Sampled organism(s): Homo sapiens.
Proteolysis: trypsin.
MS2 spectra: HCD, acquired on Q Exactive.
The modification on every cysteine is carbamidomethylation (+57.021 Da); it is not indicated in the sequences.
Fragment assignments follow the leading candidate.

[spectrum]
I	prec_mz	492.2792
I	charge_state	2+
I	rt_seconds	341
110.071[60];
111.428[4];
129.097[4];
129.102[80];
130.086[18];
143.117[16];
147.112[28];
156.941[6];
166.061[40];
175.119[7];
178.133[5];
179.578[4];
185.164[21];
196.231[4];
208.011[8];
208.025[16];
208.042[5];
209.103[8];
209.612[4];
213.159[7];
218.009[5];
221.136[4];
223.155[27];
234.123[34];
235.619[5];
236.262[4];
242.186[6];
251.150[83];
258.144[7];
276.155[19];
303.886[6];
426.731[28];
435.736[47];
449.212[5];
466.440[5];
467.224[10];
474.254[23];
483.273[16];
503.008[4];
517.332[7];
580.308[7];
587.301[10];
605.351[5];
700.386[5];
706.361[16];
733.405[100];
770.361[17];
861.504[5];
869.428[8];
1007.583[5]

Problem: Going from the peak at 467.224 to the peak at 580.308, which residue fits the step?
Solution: Measured gap 113.084 versus residue mass 113.084: a match to leucine or isoleucine (L/I).

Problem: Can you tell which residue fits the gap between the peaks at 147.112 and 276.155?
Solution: The gap comes to 129.043. The residue that fits is glutamate (E), residue mass 129.043.

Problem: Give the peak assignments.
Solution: imm. H = 110.071 | y1-H2O = 129.102 | y1-NH3 = 130.086 | y1 = 147.112 | a2 = 223.155 | int. IK = 242.186 | b2 = 251.150 | y2-H2O = 258.144 | y2 = 276.155 | y7-H2O 2+ = 426.731 | y7 2+ = 435.736 | b4-H2O = 449.212 | b4 = 467.224 | p-H2O 2+ = 483.273 | y4 = 517.332 | b5 = 580.308 | y6 = 733.405

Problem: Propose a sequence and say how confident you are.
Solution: LHSEIKEK
Match confidence: 99%

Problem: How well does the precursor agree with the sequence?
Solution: By calculation the m/z is 492.2796, which means an error of -0.9 ppm.

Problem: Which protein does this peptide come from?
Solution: Early endosome antigen 1 (EEA1, Q15075), residues 1218 to 1225.

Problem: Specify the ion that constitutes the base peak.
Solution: The peak at m/z 733.405 comes from y6, that is, the last 6 residues (SEIKEK), charge 1+.

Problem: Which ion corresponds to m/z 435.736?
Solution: mz=435.736; ion=y7 2+; description=the last 7 residues (HSEIKEK), charge 2+